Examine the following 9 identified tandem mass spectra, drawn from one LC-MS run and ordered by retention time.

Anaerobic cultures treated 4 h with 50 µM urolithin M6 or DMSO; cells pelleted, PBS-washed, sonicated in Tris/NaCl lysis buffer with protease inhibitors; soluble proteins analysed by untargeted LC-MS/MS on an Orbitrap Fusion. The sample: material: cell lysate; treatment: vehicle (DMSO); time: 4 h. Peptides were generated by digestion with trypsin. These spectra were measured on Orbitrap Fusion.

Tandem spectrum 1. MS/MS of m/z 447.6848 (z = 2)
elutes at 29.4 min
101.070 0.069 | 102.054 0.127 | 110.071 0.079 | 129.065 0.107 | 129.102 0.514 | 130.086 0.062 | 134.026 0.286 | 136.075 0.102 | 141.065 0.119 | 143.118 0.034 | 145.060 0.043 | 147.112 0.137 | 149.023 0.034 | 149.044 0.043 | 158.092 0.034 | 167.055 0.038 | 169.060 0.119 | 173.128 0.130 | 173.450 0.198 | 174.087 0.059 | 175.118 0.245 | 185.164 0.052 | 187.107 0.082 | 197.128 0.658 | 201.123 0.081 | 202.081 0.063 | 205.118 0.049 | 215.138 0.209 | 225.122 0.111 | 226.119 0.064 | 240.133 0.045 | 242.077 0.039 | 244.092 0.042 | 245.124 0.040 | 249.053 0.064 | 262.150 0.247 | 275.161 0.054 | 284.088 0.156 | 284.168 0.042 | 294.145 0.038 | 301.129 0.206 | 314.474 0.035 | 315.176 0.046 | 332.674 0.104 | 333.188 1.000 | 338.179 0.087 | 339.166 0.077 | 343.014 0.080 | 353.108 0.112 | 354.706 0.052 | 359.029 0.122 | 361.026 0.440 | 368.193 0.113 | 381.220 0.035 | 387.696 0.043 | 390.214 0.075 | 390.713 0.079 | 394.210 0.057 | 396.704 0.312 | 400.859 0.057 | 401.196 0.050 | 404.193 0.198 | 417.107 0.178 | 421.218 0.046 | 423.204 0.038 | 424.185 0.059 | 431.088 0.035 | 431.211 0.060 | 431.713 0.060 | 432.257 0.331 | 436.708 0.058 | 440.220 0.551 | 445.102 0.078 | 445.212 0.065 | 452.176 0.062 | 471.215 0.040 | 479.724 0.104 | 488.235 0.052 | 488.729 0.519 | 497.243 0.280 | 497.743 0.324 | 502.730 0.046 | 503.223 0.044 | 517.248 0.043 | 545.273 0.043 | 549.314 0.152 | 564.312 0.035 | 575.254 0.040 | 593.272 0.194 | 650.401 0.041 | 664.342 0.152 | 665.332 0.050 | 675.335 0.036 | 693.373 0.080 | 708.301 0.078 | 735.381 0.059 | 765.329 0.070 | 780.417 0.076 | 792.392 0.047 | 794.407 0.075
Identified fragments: 175.118 is y1 +R; 262.150 is y2 +S; 333.188 is y3 +A; 432.257 is y4 +V; 593.272 is y5 +C[+58.0055]; 708.301 is y6 +D; 765.329 is y7 +G; 158.092 is y1-NH3; 245.124 is y2-NH3; 315.176 is y3-H2O; 575.254 is y5-H2O; 169.060 is b2-H2O; 284.088 is b3-H2O; 445.102 is b4-H2O; 102.054 is a1
Possible sequences:
1. EGDC[+58.0055]VASR	90%

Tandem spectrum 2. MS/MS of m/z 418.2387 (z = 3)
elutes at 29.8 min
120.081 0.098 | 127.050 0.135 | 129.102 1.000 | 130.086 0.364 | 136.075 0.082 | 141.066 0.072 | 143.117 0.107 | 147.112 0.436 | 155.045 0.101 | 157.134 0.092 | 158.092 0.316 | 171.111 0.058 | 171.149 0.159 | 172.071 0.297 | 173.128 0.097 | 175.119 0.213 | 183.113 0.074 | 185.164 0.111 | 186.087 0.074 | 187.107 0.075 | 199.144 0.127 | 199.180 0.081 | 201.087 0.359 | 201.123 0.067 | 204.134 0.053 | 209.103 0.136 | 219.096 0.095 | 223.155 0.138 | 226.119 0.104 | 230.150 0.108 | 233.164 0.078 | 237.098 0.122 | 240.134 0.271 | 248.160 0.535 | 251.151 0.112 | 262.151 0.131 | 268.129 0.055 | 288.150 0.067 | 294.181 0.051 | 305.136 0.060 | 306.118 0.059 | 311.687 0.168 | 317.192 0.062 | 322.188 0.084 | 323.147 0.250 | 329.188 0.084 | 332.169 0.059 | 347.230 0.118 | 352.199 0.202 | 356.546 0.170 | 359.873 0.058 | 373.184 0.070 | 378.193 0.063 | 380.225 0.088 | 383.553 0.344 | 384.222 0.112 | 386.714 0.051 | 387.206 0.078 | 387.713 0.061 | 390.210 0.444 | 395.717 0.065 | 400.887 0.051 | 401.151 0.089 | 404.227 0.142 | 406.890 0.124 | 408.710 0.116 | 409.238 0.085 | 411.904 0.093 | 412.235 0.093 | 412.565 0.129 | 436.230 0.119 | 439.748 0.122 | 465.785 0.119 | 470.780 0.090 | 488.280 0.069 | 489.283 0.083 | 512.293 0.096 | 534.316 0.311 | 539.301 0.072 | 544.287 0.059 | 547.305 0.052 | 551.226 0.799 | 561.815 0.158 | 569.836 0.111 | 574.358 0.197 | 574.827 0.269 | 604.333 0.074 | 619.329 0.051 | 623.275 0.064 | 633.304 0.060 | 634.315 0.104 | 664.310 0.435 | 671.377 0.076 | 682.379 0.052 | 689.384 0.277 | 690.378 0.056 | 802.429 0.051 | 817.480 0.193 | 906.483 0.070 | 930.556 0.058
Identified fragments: 147.112 is y1 +K; 248.160 is y2 +T; 347.230 is y3 +V; 574.358 is y6 +GVA; 689.384 is y7 +D; 817.480 is y8 +K; 409.238 is y8(2+); 930.556 is y9 +I; 465.785 is y9(2+); 534.316 is y10(2+) +H; 356.546 is y10(3+); 569.836 is y11(2+) +A; 380.225 is y11(3+); 186.087 is b2 +NA; 323.147 is b3 +H; 436.230 is b4 +I; 906.483 is b9; 129.102 is y1-H2O; 130.086 is y1-NH3; 230.150 is y2-H2O; 201.123 is y4-NH3(2+); 671.377 is y7-H2O; 305.136 is b3-H2O; 306.118 is b3-NH3; 547.305 is b5-NH3; 158.092 is a2; 412.235 is p-H2O(3+); 412.565 is p-NH3(3+); 322.188 is int. AHI
Possible sequences:
1. NAHIKDGVAVTK	99%
Elemental formula: C54H93N17O17

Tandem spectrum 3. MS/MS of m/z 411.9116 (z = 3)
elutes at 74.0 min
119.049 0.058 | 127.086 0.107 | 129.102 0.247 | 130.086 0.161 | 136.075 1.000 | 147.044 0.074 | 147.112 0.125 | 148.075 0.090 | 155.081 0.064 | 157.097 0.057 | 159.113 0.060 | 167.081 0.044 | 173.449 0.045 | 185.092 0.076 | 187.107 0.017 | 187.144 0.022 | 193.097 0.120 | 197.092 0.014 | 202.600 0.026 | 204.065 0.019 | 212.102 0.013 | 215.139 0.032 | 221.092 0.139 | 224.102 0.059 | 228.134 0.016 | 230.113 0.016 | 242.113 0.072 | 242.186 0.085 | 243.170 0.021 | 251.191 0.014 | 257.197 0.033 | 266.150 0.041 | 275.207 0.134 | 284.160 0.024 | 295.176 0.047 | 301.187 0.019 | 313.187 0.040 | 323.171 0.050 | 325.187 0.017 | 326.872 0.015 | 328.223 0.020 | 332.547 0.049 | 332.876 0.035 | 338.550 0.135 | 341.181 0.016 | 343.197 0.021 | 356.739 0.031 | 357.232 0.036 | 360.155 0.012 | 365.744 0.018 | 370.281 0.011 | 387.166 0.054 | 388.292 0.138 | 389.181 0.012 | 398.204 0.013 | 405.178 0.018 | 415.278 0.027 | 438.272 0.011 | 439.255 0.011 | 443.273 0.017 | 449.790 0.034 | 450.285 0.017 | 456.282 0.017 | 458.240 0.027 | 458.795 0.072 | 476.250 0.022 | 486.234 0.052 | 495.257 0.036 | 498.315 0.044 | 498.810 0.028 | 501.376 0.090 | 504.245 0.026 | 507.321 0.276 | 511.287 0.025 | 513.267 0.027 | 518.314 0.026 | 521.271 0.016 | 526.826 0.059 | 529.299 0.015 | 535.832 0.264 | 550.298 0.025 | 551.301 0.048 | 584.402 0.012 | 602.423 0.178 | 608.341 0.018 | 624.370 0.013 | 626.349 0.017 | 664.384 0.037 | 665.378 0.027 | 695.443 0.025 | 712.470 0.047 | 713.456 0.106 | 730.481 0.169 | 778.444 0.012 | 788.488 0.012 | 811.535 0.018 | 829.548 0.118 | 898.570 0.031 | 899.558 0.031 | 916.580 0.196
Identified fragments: 147.112 is y1 +K; 275.207 is y2 +K; 388.292 is y3 +L; 501.376 is y4 +L; 251.191 is y4(2+); 602.423 is y5 +T; 730.481 is y6 +Q; 365.744 is y6(2+); 829.548 is y7 +V; 415.278 is y7(2+); 916.580 is y8 +S; 458.795 is y8(2+); 507.321 is y9(2+) +P; 338.550 is y9(3+); 535.832 is y10(2+) +G; 221.092 is b2 +YG; 405.178 is b4 +PS; 504.245 is b5 +V; 129.102 is y1-H2O; 130.086 is y1-NH3; 257.197 is y2-H2O; 370.281 is y3-H2O; 712.470 is y6-H2O; 713.456 is y6-NH3; 356.739 is y6-H2O(2+); 357.232 is y6-NH3(2+); 811.535 is y7-H2O; 898.570 is y8-H2O; 899.558 is y8-NH3; 449.790 is y8-H2O(2+); 450.285 is y8-NH3(2+); 498.315 is y9-H2O(2+); 498.810 is y9-NH3(2+); 526.826 is y10-H2O(2+); 387.166 is b4-H2O; 486.234 is b5-H2O; 193.097 is a2; 476.250 is a5; 127.086 is int. GP-CO; 155.081 is int. GP; 157.097 is int. PS-CO; 159.113 is int. SV-CO; 167.081 is int. PS-H2O; 185.092 is int. PS; 187.107 is int. SV; 187.144 is int. TL-CO; 212.102 is int. QT-H2O; 215.139 is int. TL; 224.102 is int. GPS-H2O; 228.134 is int. VQ; 230.113 is int. QT; 242.113 is int. GPS; 242.186 is int. LK; 266.150 is int. PSV-H2O; 284.160 is int. PSV; 325.187 is int. QTL-H2O; 328.223 is int. TLL; 341.181 is int. GPSV; 343.197 is int. QTL; 456.282 is int. QTLL; 513.267 is int. PSVQT; 626.349 is int. PSVQTL; 136.075 is immonium Y
Possible sequences:
1. YGPSVQTLLKK	99%
Elemental formula: C57H96N14O16

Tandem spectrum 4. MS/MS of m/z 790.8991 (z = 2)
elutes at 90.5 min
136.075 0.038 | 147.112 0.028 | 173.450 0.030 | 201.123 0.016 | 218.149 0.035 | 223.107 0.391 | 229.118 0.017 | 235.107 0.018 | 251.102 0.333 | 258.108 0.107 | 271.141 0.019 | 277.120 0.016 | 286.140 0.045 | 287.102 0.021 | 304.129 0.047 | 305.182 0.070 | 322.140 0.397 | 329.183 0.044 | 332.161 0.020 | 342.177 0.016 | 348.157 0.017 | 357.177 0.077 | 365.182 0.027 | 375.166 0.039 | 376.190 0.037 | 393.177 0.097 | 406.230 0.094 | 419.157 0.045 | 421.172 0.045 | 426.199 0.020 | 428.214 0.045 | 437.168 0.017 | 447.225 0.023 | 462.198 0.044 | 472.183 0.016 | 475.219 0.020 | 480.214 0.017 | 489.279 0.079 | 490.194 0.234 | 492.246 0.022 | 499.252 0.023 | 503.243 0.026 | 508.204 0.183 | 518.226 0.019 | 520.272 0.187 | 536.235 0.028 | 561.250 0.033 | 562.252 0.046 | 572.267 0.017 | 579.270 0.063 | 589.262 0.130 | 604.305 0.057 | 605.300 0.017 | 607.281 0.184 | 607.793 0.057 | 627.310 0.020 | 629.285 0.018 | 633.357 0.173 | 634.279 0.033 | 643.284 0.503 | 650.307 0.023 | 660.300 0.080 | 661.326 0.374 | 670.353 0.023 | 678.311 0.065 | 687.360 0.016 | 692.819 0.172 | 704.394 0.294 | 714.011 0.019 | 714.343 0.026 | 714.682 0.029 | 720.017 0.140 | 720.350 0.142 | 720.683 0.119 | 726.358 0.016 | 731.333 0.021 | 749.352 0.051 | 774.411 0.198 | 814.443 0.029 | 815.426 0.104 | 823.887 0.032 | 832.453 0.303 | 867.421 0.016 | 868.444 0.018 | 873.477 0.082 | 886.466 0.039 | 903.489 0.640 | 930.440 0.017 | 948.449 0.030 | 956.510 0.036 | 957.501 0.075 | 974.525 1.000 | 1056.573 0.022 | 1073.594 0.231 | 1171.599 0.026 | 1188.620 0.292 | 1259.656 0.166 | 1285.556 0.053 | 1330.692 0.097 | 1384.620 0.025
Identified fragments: 147.112 is y1 +K; 218.149 is y2 +A; 305.182 is y3 +S; 406.230 is y4 +T; 520.272 is y5 +N; 633.357 is y6 +L; 704.394 is y7 +A; 832.453 is y8 +Q; 903.489 is y9 +A; 974.525 is y10 +A; 1073.594 is y11 +V; 1188.620 is y12 +D; 1259.656 is y13 +A; 1330.692 is y14 +A; 251.102 is b2 +SY; 322.140 is b3 +A; 393.177 is b4 +A; 508.204 is b5 +D; 678.311 is b7 +VA; 749.352 is b8 +A; 948.449 is b10 +QA; 201.123 is y2-NH3; 503.243 is y5-NH3; 814.443 is y8-H2O; 815.426 is y8-NH3; 886.466 is y9-NH3; 956.510 is y10-H2O; 957.501 is y10-NH3; 1056.573 is y11-NH3; 1171.599 is y12-NH3; 304.129 is b3-H2O; 375.166 is b4-H2O; 490.194 is b5-H2O; 589.262 is b6-H2O; 660.300 is b7-H2O; 731.333 is b8-H2O; 930.440 is b10-H2O; 223.107 is a2; 365.182 is a4; 235.107 is int. YA; 258.108 is int. AAD; 271.141 is int. AAQ; 286.140 is int. ADV; 329.183 is int. LNT; 342.177 is int. AAQA; 357.177 is int. AADV; 421.172 is int. YAAD; 136.075 is immonium Y
Possible sequences:
1. SYAADVAAQALNTSAK	99%
Elemental formula: C67H109N19O25

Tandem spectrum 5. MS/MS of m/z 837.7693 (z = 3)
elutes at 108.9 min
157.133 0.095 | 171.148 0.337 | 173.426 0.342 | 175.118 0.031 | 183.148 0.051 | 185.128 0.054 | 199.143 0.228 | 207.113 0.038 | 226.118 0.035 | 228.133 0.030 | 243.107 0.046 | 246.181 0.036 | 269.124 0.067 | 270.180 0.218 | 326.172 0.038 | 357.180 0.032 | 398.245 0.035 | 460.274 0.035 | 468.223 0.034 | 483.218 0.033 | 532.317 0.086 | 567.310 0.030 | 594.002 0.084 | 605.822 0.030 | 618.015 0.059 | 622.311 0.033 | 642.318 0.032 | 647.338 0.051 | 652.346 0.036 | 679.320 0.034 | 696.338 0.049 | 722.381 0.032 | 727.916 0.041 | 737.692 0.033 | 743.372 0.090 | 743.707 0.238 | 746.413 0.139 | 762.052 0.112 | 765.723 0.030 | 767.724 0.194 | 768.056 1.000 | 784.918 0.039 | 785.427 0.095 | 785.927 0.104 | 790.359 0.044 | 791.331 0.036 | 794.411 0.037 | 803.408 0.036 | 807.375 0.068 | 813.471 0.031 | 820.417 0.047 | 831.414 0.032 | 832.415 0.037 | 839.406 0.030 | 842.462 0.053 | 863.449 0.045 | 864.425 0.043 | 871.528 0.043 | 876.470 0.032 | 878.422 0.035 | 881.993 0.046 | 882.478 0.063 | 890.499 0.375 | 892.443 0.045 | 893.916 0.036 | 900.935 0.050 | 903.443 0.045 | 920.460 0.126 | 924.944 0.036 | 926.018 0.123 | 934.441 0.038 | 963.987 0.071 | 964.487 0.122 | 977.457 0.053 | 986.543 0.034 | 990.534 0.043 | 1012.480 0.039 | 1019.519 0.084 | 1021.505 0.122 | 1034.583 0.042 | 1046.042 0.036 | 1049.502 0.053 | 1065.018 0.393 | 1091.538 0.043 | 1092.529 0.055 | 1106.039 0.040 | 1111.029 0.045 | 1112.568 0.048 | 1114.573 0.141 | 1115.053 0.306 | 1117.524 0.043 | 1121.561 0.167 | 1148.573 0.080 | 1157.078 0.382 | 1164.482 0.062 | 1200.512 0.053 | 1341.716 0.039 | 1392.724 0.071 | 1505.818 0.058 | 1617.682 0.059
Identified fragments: 246.181 is y2 +VK; 460.274 is y4 +DV; 871.528 is y8; 986.543 is y9 +D; 1392.724 is y12 +YDK; 1505.818 is y13 +I; 863.449 is y15(2+) +GY; 920.460 is y16(2+) +N; 963.987 is y17(2+) +S; 1021.505 is y18(2+) +D; 1065.018 is y19(2+) +S; 1121.561 is y20(2+) +L; 1157.078 is y21(2+) +A; 199.143 is b2 +VV; 270.180 is b3 +A; 1112.568 is y20-H2O(2+); 1148.573 is y21-NH3(2+); 567.310 is b6-H2O; 171.148 is a2; 964.487 is y17(2+) isotope
Possible sequences:
1. VVALSDSNGYIYDKDGIQLDVVK	99%
Elemental formula: C112H179N27O38

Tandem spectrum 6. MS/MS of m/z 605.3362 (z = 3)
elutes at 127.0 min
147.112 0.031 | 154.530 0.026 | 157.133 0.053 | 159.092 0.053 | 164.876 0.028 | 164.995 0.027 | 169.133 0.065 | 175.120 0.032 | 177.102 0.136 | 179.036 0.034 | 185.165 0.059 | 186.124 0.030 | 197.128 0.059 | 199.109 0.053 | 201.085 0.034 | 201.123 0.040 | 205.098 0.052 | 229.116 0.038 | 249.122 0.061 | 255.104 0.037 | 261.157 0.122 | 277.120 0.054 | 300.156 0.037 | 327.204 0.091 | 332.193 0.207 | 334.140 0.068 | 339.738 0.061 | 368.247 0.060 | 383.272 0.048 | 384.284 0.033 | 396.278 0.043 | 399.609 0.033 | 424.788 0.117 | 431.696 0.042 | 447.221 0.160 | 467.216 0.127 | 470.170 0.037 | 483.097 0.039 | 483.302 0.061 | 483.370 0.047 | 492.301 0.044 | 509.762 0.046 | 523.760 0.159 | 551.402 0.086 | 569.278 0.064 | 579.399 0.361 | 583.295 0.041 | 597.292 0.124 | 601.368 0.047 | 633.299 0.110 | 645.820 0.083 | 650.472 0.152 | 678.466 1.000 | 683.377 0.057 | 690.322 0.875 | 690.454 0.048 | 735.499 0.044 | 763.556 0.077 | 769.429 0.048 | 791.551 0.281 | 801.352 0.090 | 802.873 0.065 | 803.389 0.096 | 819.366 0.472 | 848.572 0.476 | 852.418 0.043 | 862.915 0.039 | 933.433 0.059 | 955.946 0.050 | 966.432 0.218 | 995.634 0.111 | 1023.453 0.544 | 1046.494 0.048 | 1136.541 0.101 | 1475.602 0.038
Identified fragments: 147.112 is y1 +K; 261.157 is y3 +GG; 332.193 is y4 +A; 447.221 is y5 +D; 633.299 is y6 +W; 690.322 is y7 +G; 819.366 is y8 +E; 966.432 is y9 +F; 1023.453 is y10 +G; 1136.541 is y11 +I; 383.272 is b3 +LRI; 579.399 is b5 +PV; 678.466 is b6 +V; 339.738 is b6(2+); 791.551 is b7 +I; 396.278 is b7(2+); 848.572 is b8 +G; 424.788 is b8(2+); 995.634 is b9 +F; 186.124 is y2-H2O; 801.352 is y8-H2O; 551.402 is a5; 650.472 is a6; 763.556 is a7; 169.133 is int. PV-CO; 177.102 is int. GF-CO; 197.128 is int. PV; 205.098 is int. GF; 249.122 is int. FE-CO; 277.120 is int. FE; 334.140 is int. GFE; 159.092 is immonium W
Possible sequences:
1. LRIPVVIGFEGWDAGGK	99%
Elemental formula: C85H132N22O22

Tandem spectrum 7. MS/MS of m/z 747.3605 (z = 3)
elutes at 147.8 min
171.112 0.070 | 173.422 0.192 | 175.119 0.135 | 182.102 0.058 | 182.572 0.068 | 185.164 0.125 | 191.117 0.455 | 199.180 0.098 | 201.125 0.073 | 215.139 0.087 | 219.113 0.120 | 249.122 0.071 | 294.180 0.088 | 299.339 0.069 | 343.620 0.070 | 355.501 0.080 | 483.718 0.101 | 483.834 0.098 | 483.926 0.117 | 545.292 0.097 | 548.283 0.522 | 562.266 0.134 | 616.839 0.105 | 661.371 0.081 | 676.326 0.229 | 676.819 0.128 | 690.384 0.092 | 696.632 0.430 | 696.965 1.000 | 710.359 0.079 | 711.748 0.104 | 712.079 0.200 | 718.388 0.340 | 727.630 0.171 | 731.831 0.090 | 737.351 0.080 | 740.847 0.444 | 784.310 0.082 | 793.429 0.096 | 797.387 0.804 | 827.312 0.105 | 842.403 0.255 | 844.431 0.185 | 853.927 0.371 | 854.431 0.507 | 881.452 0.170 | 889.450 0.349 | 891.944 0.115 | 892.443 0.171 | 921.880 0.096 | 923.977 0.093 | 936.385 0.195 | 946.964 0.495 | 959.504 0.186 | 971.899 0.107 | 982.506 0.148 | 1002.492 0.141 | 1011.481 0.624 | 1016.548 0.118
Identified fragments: 175.119 is y1 +R; 562.266 is y9(2+); 676.326 is y11(2+) +LD; 740.847 is y12(2+) +E; 797.387 is y13(2+) +L; 853.927 is y14(2+) +L; 889.450 is y15(2+) +A; 946.964 is y16(2+) +D; 1011.481 is y17(2+) +E; 219.113 is b2 +AF; 191.117 is a2; 854.431 is y14(2+) isotope
Possible sequences:
1. AFEDALLELDDC[+58.0055]LRAQGFR	90%

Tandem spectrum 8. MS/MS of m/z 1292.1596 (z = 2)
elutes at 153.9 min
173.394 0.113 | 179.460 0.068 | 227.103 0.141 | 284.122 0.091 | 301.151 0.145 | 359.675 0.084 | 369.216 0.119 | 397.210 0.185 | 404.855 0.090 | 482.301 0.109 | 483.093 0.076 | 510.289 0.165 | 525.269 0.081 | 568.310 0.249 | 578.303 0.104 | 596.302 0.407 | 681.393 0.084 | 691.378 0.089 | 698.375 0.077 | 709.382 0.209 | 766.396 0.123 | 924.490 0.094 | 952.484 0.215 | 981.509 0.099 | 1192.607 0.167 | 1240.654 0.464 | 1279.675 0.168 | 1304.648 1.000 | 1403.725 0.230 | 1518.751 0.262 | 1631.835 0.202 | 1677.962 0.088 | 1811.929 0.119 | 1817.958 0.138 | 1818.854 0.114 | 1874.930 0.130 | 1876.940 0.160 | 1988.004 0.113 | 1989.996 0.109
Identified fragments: 1304.648 is y11; 1403.725 is y12 +V; 1518.751 is y13 +D; 1631.835 is y14 +I; 1874.930 is y16 +GW; 1988.004 is y17 +I; 1192.607 is y21(2+); 596.302 is b7; 709.382 is b8 +I; 766.396 is b9 +G; 952.484 is b10 +W; 1279.675 is b13 +IDV; 1240.654 is y11-CH4SO; 578.303 is b7-H2O; 691.378 is b8-H2O; 568.310 is a7; 681.393 is a8; 924.490 is a10; 227.103 is int. PE; 284.122 is int. PEG; 510.289 is int. PEGII
Possible sequences:
1. AGAPEGIIGWIDVPSLELTNEVM[+15.9949]R	90%
Elemental formula: C114H183N29O37S

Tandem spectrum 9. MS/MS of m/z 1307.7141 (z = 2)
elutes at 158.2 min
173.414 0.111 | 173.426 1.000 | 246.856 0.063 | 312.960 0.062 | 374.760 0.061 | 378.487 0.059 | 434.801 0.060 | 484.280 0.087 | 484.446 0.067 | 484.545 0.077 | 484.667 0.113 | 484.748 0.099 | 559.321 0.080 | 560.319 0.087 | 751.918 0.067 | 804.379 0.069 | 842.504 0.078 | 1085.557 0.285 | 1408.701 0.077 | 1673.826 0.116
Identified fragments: 560.319 is y5; 804.379 is y7 +ED; 1085.557 is y10 +PIA; 1673.826 is y16; 559.321 is b5; 842.504 is b8 +IGL; 484.280 is b4-H2O
Possible sequences:
1. IFIQGIGLVGAAEFLPIAEDSGQIR	90%
Elemental formula: C120H192N30O35